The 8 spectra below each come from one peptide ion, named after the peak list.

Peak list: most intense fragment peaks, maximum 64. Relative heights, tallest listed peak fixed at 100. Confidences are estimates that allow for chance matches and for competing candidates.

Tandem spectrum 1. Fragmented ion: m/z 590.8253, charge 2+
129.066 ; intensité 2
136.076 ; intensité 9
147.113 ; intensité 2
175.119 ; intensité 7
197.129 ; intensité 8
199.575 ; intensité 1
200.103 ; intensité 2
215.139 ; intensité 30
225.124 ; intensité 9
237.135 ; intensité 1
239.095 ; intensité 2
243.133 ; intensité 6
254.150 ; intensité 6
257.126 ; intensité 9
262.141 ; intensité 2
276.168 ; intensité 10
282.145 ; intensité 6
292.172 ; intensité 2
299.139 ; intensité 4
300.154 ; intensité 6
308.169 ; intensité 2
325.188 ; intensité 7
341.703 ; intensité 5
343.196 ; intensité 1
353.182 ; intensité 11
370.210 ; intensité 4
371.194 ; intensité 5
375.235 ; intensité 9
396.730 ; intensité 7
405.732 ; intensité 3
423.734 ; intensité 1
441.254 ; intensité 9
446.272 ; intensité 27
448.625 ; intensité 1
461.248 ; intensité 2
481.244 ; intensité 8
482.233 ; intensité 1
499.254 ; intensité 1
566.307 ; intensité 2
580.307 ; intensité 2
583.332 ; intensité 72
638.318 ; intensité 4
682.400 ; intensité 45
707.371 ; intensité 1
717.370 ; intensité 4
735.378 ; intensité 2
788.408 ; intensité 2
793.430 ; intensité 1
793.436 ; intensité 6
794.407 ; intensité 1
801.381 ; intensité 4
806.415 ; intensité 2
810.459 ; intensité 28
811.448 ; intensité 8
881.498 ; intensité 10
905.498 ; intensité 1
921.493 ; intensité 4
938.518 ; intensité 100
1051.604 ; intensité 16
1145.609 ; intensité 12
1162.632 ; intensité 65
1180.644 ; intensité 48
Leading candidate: ELGAQVHAVTR
Posterior probability: 0.99
Lower-ranked matches: none
PTMs: none
Calculated mass: 1179.6360 Da
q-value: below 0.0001
Assignments:
129.066 ; intensité 2 = internal GA
136.076 ; intensité 9 = unassigned
147.113 ; intensité 2 = unassigned
175.119 ; intensité 7 = y1
197.129 ; intensité 8 = unassigned
199.575 ; intensité 1 = unassigned
200.103 ; intensité 2 = internal AQ
215.139 ; intensité 30 = a2
225.124 ; intensité 9 = b2-H2O
237.135 ; intensité 1 = internal VH
239.095 ; intensité 2 = unassigned
243.133 ; intensité 6 = b2
254.150 ; intensité 6 = unassigned
257.126 ; intensité 9 = internal GAQ
262.141 ; intensité 2 = unassigned
276.168 ; intensité 10 = y2
282.145 ; intensité 6 = b3-H2O
292.172 ; intensité 2 = y5(2+)
299.139 ; intensité 4 = unassigned
300.154 ; intensité 6 = b3
308.169 ; intensité 2 = internal VHA
325.188 ; intensité 7 = unassigned
341.703 ; intensité 5 = y6(2+)
343.196 ; intensité 1 = a4
353.182 ; intensité 11 = b4-H2O
370.210 ; intensité 4 = internal LGAQ
371.194 ; intensité 5 = b4
375.235 ; intensité 9 = y3
396.730 ; intensité 7 = y7-H2O(2+)
405.732 ; intensité 3 = y7(2+)
423.734 ; intensité 1 = unassigned
441.254 ; intensité 9 = y8(2+)
446.272 ; intensité 27 = y4
448.625 ; intensité 1 = unassigned
461.248 ; intensité 2 = y9-NH3(2+)
481.244 ; intensité 8 = b5-H2O
482.233 ; intensité 1 = unassigned
499.254 ; intensité 1 = b5
566.307 ; intensité 2 = y5-NH3
580.307 ; intensité 2 = b6-H2O
583.332 ; intensité 72 = y5
638.318 ; intensité 4 = unassigned
682.400 ; intensité 45 = y6
707.371 ; intensité 1 = unassigned
717.370 ; intensité 4 = b7-H2O
735.378 ; intensité 2 = b7
788.408 ; intensité 2 = b8-H2O
793.430 ; intensité 1 = y7-NH3
793.436 ; intensité 6 = unassigned
794.407 ; intensité 1 = unassigned
801.381 ; intensité 4 = unassigned
806.415 ; intensité 2 = b8
810.459 ; intensité 28 = y7
811.448 ; intensité 8 = unassigned
881.498 ; intensité 10 = y8
905.498 ; intensité 1 = unassigned
921.493 ; intensité 4 = y9-NH3
938.518 ; intensité 100 = y9
1051.604 ; intensité 16 = y10
1145.609 ; intensité 12 = unassigned
1162.632 ; intensité 65 = unassigned
1180.644 ; intensité 48 = p

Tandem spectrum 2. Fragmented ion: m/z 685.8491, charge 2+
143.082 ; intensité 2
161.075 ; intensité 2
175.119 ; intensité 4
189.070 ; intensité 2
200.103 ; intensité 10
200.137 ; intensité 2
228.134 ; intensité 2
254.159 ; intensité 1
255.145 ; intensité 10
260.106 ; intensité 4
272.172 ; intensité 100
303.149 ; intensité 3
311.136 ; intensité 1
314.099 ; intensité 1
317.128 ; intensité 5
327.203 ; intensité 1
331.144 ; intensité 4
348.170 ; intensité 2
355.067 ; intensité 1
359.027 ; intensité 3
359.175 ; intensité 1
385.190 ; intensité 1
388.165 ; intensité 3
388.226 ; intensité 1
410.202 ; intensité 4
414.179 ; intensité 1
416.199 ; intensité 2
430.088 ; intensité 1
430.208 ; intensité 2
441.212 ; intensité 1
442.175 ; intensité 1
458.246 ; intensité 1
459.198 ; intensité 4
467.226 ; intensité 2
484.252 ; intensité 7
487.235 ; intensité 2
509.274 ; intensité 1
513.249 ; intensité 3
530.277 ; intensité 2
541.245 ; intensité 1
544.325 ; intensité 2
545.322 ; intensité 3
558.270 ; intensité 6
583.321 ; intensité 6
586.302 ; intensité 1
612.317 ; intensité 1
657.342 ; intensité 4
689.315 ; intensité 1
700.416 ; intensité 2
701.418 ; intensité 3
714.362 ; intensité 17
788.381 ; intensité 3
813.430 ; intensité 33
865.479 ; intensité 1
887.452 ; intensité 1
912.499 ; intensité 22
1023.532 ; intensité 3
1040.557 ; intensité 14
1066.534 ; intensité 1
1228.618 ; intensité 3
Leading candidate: AAGMQVVMVPDPR
Posterior probability: 0.99
Lower-ranked matches: none
PTMs: none
Calculated mass: 1369.6846 Da
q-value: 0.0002
Assignments:
143.082 ; intensité 2 = b2
161.075 ; intensité 2 = internal GM-CO
175.119 ; intensité 4 = y1
189.070 ; intensité 2 = internal GM
200.103 ; intensité 10 = b3
200.137 ; intensité 2 = unassigned
228.134 ; intensité 2 = internal QV
254.159 ; intensité 1 = unassigned
255.145 ; intensité 10 = y2-NH3
260.106 ; intensité 4 = internal MQ
272.172 ; intensité 100 = y2
303.149 ; intensité 3 = a4
311.136 ; intensité 1 = unassigned
314.099 ; intensité 1 = unassigned
317.128 ; intensité 5 = internal GMQ
327.203 ; intensité 1 = internal QVV
331.144 ; intensité 4 = b4
348.170 ; intensité 2 = unassigned
355.067 ; intensité 1 = unassigned
359.027 ; intensité 3 = unassigned
359.175 ; intensité 1 = internal MQV
385.190 ; intensité 1 = unassigned
388.165 ; intensité 3 = internal AGMQ
388.226 ; intensité 1 = unassigned
410.202 ; intensité 4 = unassigned
414.179 ; intensité 1 = unassigned
416.199 ; intensité 2 = internal GMQV
430.088 ; intensité 1 = unassigned
430.208 ; intensité 2 = unassigned
441.212 ; intensité 1 = unassigned
442.175 ; intensité 1 = b5-NH3
458.246 ; intensité 1 = internal MQVV
459.198 ; intensité 4 = b5
467.226 ; intensité 2 = y4-NH3
484.252 ; intensité 7 = y4
487.235 ; intensité 2 = unassigned
509.274 ; intensité 1 = unassigned
513.249 ; intensité 3 = unassigned
530.277 ; intensité 2 = a6
541.245 ; intensité 1 = b6-NH3
544.325 ; intensité 2 = unassigned
545.322 ; intensité 3 = unassigned
558.270 ; intensité 6 = b6
583.321 ; intensité 6 = y5
586.302 ; intensité 1 = y10(2+)
612.317 ; intensité 1 = unassigned
657.342 ; intensité 4 = b7
689.315 ; intensité 1 = unassigned
700.416 ; intensité 2 = unassigned
701.418 ; intensité 3 = unassigned
714.362 ; intensité 17 = y6
788.381 ; intensité 3 = b8
813.430 ; intensité 33 = y7
865.479 ; intensité 1 = unassigned
887.452 ; intensité 1 = b9
912.499 ; intensité 22 = y8
1023.532 ; intensité 3 = y9-NH3
1040.557 ; intensité 14 = y9
1066.534 ; intensité 1 = unassigned
1228.618 ; intensité 3 = y11

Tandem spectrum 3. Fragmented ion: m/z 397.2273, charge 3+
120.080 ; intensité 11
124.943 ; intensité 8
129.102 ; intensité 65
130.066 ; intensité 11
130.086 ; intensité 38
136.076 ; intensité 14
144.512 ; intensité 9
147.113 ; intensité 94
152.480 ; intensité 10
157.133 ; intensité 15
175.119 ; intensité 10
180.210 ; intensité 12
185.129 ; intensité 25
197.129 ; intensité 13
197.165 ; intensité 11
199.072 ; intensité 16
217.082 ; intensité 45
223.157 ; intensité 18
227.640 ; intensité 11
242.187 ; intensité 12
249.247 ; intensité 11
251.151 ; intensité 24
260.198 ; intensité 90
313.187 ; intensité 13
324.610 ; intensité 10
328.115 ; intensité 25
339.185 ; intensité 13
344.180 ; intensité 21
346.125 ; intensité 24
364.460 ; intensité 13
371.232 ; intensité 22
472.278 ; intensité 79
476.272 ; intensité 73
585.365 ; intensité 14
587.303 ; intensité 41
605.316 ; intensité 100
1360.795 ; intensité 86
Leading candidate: KIETLESEIK
Posterior probability: 0.99
Lower-ranked matches: none
PTMs: none
Calculated mass: 1188.6602 Da
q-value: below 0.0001
Assignments:
120.080 ; intensité 11 = unassigned
124.943 ; intensité 8 = unassigned
129.102 ; intensité 65 = y1-H2O
130.066 ; intensité 11 = unassigned
130.086 ; intensité 38 = y1-NH3
136.076 ; intensité 14 = unassigned
144.512 ; intensité 9 = unassigned
147.113 ; intensité 94 = y1
152.480 ; intensité 10 = unassigned
157.133 ; intensité 15 = unassigned
175.119 ; intensité 10 = unassigned
180.210 ; intensité 12 = unassigned
185.129 ; intensité 25 = unassigned
197.129 ; intensité 13 = unassigned
197.165 ; intensité 11 = unassigned
199.072 ; intensité 16 = internal ES-H2O
217.082 ; intensité 45 = internal ES
223.157 ; intensité 18 = unassigned
227.640 ; intensité 11 = b4-H2O(2+)
242.187 ; intensité 12 = b2
249.247 ; intensité 11 = unassigned
251.151 ; intensité 24 = unassigned
260.198 ; intensité 90 = y2
313.187 ; intensité 13 = unassigned
324.610 ; intensité 10 = unassigned
328.115 ; intensité 25 = internal ESE-H2O
339.185 ; intensité 13 = unassigned
344.180 ; intensité 21 = internal IET
346.125 ; intensité 24 = internal ESE
364.460 ; intensité 13 = unassigned
371.232 ; intensité 22 = b3
472.278 ; intensité 79 = b4
476.272 ; intensité 73 = y4
585.365 ; intensité 14 = b5
587.303 ; intensité 41 = y5-H2O
605.316 ; intensité 100 = y5
1360.795 ; intensité 86 = unassigned

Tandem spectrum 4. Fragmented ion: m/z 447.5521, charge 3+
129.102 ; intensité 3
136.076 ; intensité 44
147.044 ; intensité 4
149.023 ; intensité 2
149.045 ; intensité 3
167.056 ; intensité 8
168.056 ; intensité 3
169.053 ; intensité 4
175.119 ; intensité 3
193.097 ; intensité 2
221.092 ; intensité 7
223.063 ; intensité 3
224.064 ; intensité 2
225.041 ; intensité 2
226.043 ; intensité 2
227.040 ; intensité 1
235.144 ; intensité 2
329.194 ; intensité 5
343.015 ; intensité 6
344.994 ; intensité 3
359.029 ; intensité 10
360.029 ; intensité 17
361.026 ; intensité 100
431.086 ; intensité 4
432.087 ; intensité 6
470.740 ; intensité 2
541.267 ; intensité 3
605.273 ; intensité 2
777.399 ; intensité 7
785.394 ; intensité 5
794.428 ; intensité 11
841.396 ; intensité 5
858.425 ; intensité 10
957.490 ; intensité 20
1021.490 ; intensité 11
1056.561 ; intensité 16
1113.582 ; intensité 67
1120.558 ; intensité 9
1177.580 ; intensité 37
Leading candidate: YGVYPRPDM[Oxidation]AR
Posterior probability: 0.99
Lower-ranked matches: none
PTMs: oxidation on M9
Calculated mass: 1339.6343 Da
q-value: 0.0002
Assignments:
129.102 ; intensité 3 = unassigned
136.076 ; intensité 44 = immonium Y
147.044 ; intensité 4 = unassigned
149.023 ; intensité 2 = unassigned
149.045 ; intensité 3 = unassigned
167.056 ; intensité 8 = unassigned
168.056 ; intensité 3 = unassigned
169.053 ; intensité 4 = unassigned
175.119 ; intensité 3 = y1
193.097 ; intensité 2 = a2
221.092 ; intensité 7 = b2
223.063 ; intensité 3 = unassigned
224.064 ; intensité 2 = unassigned
225.041 ; intensité 2 = unassigned
226.043 ; intensité 2 = unassigned
227.040 ; intensité 1 = unassigned
235.144 ; intensité 2 = unassigned
329.194 ; intensité 5 = y3-CH4SO
343.015 ; intensité 6 = unassigned
344.994 ; intensité 3 = unassigned
359.029 ; intensité 10 = unassigned
360.029 ; intensité 17 = unassigned
361.026 ; intensité 100 = unassigned
431.086 ; intensité 4 = unassigned
432.087 ; intensité 6 = unassigned
470.740 ; intensité 2 = unassigned
541.267 ; intensité 3 = unassigned
605.273 ; intensité 2 = y5
777.399 ; intensité 7 = unassigned
785.394 ; intensité 5 = unassigned
794.428 ; intensité 11 = y7-CH4SO
841.396 ; intensité 5 = y7-NH3
858.425 ; intensité 10 = y7
957.490 ; intensité 20 = y8-CH4SO
1021.490 ; intensité 11 = y8
1056.561 ; intensité 16 = y9-CH4SO
1113.582 ; intensité 67 = y10-CH4SO
1120.558 ; intensité 9 = y9
1177.580 ; intensité 37 = y10

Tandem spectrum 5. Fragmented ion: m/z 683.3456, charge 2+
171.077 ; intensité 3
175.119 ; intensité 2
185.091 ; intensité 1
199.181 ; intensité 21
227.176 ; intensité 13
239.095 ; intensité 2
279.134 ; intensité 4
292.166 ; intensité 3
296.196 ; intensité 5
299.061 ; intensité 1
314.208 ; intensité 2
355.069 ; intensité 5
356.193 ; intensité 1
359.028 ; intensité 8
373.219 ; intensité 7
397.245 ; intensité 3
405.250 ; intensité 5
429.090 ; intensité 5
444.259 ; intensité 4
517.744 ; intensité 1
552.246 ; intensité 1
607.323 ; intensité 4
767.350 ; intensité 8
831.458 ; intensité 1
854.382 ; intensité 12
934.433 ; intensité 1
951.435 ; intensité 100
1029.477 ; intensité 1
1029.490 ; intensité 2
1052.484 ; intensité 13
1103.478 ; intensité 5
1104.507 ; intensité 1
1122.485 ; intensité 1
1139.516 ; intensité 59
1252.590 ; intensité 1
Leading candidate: LLSTPSC[Carbamidomethyl]YAPTR
Posterior probability: 0.99
Lower-ranked matches: none
PTMs: carbamidomethylation on C7
Calculated mass: 1364.6758 Da
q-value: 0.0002
Assignments:
171.077 ; intensité 3 = unassigned
175.119 ; intensité 2 = y1
185.091 ; intensité 1 = internal PS
199.181 ; intensité 21 = a2
227.176 ; intensité 13 = b2
239.095 ; intensité 2 = unassigned
279.134 ; intensité 4 = unassigned
292.166 ; intensité 3 = unassigned
296.196 ; intensité 5 = b3-H2O
299.061 ; intensité 1 = unassigned
314.208 ; intensité 2 = b3
355.069 ; intensité 5 = unassigned
356.193 ; intensité 1 = y3-NH3
359.028 ; intensité 8 = unassigned
373.219 ; intensité 7 = y3
397.245 ; intensité 3 = b4-H2O
405.250 ; intensité 5 = unassigned
429.090 ; intensité 5 = unassigned
444.259 ; intensité 4 = y4
517.744 ; intensité 1 = y9-H2O(2+)
552.246 ; intensité 1 = unassigned
607.323 ; intensité 4 = y5
767.350 ; intensité 8 = y6
831.458 ; intensité 1 = unassigned
854.382 ; intensité 12 = y7
934.433 ; intensité 1 = unassigned
951.435 ; intensité 100 = y8
1029.477 ; intensité 1 = unassigned
1029.490 ; intensité 2 = unassigned
1052.484 ; intensité 13 = y9
1103.478 ; intensité 5 = unassigned
1104.507 ; intensité 1 = unassigned
1122.485 ; intensité 1 = y10-NH3
1139.516 ; intensité 59 = y10
1252.590 ; intensité 1 = y11

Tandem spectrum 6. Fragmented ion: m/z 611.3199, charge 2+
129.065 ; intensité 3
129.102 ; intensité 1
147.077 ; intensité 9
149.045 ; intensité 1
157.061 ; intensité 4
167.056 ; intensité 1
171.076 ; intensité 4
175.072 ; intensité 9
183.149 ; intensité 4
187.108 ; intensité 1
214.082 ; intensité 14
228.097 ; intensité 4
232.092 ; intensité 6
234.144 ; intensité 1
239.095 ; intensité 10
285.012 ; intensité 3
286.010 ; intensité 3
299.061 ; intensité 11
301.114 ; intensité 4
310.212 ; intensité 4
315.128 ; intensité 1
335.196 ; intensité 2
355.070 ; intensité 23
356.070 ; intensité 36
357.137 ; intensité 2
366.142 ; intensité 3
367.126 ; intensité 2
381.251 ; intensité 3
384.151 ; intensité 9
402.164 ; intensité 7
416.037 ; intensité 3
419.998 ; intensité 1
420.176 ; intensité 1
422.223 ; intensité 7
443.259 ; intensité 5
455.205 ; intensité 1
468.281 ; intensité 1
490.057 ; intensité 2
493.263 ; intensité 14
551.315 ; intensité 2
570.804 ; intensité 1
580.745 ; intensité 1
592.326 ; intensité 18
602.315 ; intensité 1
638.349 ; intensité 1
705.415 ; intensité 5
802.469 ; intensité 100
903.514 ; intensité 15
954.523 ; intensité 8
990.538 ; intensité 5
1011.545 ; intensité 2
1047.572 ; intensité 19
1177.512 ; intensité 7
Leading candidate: SSGSTPIVASTSK
Posterior probability: 0.99
Lower-ranked matches: none
PTMs: none
Calculated mass: 1220.6248 Da
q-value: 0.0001
Assignments:
129.065 ; intensité 3 = unassigned
129.102 ; intensité 1 = y1-H2O
147.077 ; intensité 9 = a2
149.045 ; intensité 1 = unassigned
157.061 ; intensité 4 = b2-H2O
167.056 ; intensité 1 = unassigned
171.076 ; intensité 4 = unassigned
175.072 ; intensité 9 = b2
183.149 ; intensité 4 = unassigned
187.108 ; intensité 1 = unassigned
214.082 ; intensité 14 = b3-H2O
228.097 ; intensité 4 = unassigned
232.092 ; intensité 6 = b3
234.144 ; intensité 1 = y2
239.095 ; intensité 10 = unassigned
285.012 ; intensité 3 = unassigned
286.010 ; intensité 3 = unassigned
299.061 ; intensité 11 = unassigned
301.114 ; intensité 4 = b4-H2O
310.212 ; intensité 4 = internal PIV
315.128 ; intensité 1 = unassigned
335.196 ; intensité 2 = y3
355.070 ; intensité 23 = unassigned
356.070 ; intensité 36 = unassigned
357.137 ; intensité 2 = unassigned
366.142 ; intensité 3 = unassigned
367.126 ; intensité 2 = unassigned
381.251 ; intensité 3 = internal PIVA
384.151 ; intensité 9 = unassigned
402.164 ; intensité 7 = b5-H2O
416.037 ; intensité 3 = unassigned
419.998 ; intensité 1 = unassigned
420.176 ; intensité 1 = b5
422.223 ; intensité 7 = y4
443.259 ; intensité 5 = y9-H2O(2+)
455.205 ; intensité 1 = unassigned
468.281 ; intensité 1 = internal PIVAS
490.057 ; intensité 2 = unassigned
493.263 ; intensité 14 = y5
551.315 ; intensité 2 = unassigned
570.804 ; intensité 1 = unassigned
580.745 ; intensité 1 = unassigned
592.326 ; intensité 18 = y6
602.315 ; intensité 1 = p-H2O(2+)
638.349 ; intensité 1 = unassigned
705.415 ; intensité 5 = y7
802.469 ; intensité 100 = y8
903.514 ; intensité 15 = y9
954.523 ; intensité 8 = unassigned
990.538 ; intensité 5 = y10
1011.545 ; intensité 2 = unassigned
1047.572 ; intensité 19 = y11
1177.512 ; intensité 7 = unassigned

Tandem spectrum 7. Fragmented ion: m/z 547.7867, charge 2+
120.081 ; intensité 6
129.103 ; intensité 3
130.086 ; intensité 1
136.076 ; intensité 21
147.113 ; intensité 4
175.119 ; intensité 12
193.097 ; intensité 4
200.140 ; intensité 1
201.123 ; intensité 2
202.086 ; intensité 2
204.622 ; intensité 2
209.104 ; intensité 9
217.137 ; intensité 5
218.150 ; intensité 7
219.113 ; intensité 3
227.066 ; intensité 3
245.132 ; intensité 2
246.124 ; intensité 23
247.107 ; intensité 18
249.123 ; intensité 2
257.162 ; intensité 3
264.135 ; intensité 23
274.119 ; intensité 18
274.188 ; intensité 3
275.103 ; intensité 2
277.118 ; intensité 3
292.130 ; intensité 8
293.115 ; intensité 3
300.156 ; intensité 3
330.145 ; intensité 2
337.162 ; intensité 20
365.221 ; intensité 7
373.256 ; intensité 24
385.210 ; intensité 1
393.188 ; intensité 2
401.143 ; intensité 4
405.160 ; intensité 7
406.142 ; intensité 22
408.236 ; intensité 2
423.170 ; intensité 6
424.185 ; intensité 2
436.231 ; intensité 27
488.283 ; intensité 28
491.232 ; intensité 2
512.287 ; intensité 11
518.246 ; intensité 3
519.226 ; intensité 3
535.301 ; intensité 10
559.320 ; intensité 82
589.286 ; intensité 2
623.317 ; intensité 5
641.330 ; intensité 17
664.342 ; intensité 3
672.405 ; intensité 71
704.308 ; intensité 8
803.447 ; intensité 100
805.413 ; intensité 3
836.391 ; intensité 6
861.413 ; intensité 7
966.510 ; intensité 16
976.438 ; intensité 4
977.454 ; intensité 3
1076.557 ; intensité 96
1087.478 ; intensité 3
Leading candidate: QYMLADVVR
Posterior probability: 0.99
Lower-ranked matches: none
PTMs: none
Calculated mass: 1093.5590 Da
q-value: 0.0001
Assignments:
120.081 ; intensité 6 = unassigned
129.103 ; intensité 3 = unassigned
130.086 ; intensité 1 = unassigned
136.076 ; intensité 21 = immonium Y
147.113 ; intensité 4 = unassigned
175.119 ; intensité 12 = y1
193.097 ; intensité 4 = unassigned
200.140 ; intensité 1 = unassigned
201.123 ; intensité 2 = unassigned
202.086 ; intensité 2 = unassigned
204.622 ; intensité 2 = unassigned
209.104 ; intensité 9 = unassigned
217.137 ; intensité 5 = internal ML-CO
218.150 ; intensité 7 = unassigned
219.113 ; intensité 3 = unassigned
227.066 ; intensité 3 = unassigned
245.132 ; intensité 2 = internal ML
246.124 ; intensité 23 = unassigned
247.107 ; intensité 18 = unassigned
249.123 ; intensité 2 = unassigned
257.162 ; intensité 3 = y2-NH3
264.135 ; intensité 23 = a2
274.119 ; intensité 18 = b2-H2O
274.188 ; intensité 3 = y2
275.103 ; intensité 2 = b2-NH3
277.118 ; intensité 3 = unassigned
292.130 ; intensité 8 = b2
293.115 ; intensité 3 = unassigned
300.156 ; intensité 3 = internal LAD
330.145 ; intensité 2 = unassigned
337.162 ; intensité 20 = unassigned
365.221 ; intensité 7 = unassigned
373.256 ; intensité 24 = y3
385.210 ; intensité 1 = internal ADVV
393.188 ; intensité 2 = unassigned
401.143 ; intensité 4 = unassigned
405.160 ; intensité 7 = b3-H2O
406.142 ; intensité 22 = b3-NH3
408.236 ; intensité 2 = unassigned
423.170 ; intensité 6 = b3
424.185 ; intensité 2 = unassigned
436.231 ; intensité 27 = unassigned
488.283 ; intensité 28 = y4
491.232 ; intensité 2 = unassigned
512.287 ; intensité 11 = unassigned
518.246 ; intensité 3 = b4-H2O
519.226 ; intensité 3 = b4-NH3
535.301 ; intensité 10 = unassigned
559.320 ; intensité 82 = y5
589.286 ; intensité 2 = b5-H2O
623.317 ; intensité 5 = unassigned
641.330 ; intensité 17 = unassigned
664.342 ; intensité 3 = unassigned
672.405 ; intensité 71 = y6
704.308 ; intensité 8 = b6-H2O
803.447 ; intensité 100 = y7
805.413 ; intensité 3 = unassigned
836.391 ; intensité 6 = unassigned
861.413 ; intensité 7 = unassigned
966.510 ; intensité 16 = y8
976.438 ; intensité 4 = unassigned
977.454 ; intensité 3 = unassigned
1076.557 ; intensité 96 = unassigned
1087.478 ; intensité 3 = unassigned

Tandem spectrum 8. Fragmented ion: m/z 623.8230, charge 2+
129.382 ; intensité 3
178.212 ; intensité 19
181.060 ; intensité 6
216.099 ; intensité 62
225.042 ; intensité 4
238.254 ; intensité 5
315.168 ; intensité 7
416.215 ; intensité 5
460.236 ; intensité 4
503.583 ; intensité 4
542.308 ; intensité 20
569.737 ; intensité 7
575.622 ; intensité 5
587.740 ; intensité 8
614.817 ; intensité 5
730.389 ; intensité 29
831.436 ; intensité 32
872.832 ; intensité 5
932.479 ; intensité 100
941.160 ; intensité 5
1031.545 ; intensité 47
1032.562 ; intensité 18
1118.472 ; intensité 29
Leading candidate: SQVTTSTPQAAR
Posterior probability: 0.90
Lower-ranked matches: none
PTMs: none
Calculated mass: 1245.6313 Da
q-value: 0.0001
Assignments:
129.382 ; intensité 3 = unassigned
178.212 ; intensité 19 = unassigned
181.060 ; intensité 6 = unassigned
216.099 ; intensité 62 = b2
225.042 ; intensité 4 = unassigned
238.254 ; intensité 5 = unassigned
315.168 ; intensité 7 = b3
416.215 ; intensité 5 = b4
460.236 ; intensité 4 = unassigned
503.583 ; intensité 4 = unassigned
542.308 ; intensité 20 = y5
569.737 ; intensité 7 = unassigned
575.622 ; intensité 5 = unassigned
587.740 ; intensité 8 = unassigned
614.817 ; intensité 5 = p-H2O(2+)
730.389 ; intensité 29 = y7
831.436 ; intensité 32 = y8
872.832 ; intensité 5 = unassigned
932.479 ; intensité 100 = y9
941.160 ; intensité 5 = unassigned
1031.545 ; intensité 47 = y10
1032.562 ; intensité 18 = unassigned
1118.472 ; intensité 29 = unassigned

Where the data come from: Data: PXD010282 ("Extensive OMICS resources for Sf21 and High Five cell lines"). The study's record names Spodoptera frugiperda and Trichoplusia ni. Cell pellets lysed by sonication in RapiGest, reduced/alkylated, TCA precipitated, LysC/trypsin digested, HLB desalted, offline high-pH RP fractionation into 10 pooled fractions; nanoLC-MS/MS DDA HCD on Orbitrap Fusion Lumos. Digestion enzyme: trypsin. Processing: isotope clusters collapsed and converted to charge 1; other peaks left as measured.